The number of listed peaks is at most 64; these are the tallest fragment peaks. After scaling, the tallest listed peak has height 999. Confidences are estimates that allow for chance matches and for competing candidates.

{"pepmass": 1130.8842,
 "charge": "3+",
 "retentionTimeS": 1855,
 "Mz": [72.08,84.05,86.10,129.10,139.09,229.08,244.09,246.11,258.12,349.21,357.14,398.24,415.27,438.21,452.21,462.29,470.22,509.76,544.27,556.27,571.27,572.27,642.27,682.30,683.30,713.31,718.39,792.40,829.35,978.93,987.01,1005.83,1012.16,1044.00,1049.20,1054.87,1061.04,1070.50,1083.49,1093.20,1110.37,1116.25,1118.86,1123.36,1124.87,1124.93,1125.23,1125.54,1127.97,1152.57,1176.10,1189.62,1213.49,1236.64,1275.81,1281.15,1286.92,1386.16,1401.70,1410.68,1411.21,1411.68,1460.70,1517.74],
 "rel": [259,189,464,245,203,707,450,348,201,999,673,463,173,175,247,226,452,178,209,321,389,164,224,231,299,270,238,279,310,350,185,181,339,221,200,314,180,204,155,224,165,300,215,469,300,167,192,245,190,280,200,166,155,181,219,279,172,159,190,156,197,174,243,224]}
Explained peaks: -
Top candidate: not identified
Neutral mass: 3389.631 Da

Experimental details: Digestion enzyme: trypsin. The experiment used CID for fragmentation.